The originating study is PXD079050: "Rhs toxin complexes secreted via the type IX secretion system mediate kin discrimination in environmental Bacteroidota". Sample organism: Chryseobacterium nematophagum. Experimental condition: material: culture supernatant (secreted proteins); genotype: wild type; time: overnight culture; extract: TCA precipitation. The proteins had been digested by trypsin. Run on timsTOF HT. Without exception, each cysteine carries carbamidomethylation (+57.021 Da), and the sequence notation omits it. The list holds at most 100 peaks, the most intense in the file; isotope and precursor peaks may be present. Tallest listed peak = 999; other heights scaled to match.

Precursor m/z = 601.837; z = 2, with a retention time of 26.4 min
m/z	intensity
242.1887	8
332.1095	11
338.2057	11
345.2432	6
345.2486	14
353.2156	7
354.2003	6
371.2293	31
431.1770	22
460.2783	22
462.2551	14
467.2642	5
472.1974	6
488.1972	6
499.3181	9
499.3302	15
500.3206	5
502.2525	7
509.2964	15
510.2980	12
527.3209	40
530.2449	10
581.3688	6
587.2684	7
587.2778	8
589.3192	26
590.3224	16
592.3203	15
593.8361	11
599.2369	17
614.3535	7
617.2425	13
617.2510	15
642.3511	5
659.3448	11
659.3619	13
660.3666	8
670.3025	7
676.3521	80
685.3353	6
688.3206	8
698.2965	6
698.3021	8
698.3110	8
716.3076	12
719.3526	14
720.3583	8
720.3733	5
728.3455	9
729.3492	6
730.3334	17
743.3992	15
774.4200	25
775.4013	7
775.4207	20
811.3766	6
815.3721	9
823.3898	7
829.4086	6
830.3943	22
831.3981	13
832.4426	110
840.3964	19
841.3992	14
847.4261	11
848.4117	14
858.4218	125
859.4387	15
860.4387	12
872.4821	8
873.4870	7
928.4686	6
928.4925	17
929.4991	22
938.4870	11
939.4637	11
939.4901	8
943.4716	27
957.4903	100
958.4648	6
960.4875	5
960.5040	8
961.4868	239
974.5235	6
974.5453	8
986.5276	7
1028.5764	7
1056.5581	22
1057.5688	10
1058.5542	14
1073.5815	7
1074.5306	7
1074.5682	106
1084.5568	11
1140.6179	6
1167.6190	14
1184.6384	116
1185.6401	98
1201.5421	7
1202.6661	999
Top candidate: KLEGVSEDVVK
Probability correct: 99%
Modified residues: none
Elemental formula: C52H91N13O19
Theoretical neutral mass: 1201.6554 Da
Precursor neutral mass: 1201.659 Da
Order not shown by the fragments: G4-V5
Annotated peaks:
p: 1202.67
y9: 961.49
b8: 858.42
y8: 832.44
y10: 1074.57
b9: 957.49
y6: 676.35
b5: 527.32
b3: 371.23
y9-H2O: 943.47
y5: 589.32
internal VSED: 431.18
b10: 1056.56
y4: 460.28
a9: 929.50
y5+i: 590.32
b7: 743.40
y3: 345.25
internal SED: 332.11
b10+i: 1057.57
b2: 242.19
b6: 614.35
b3-H2O: 353.22
b3-NH3: 354.20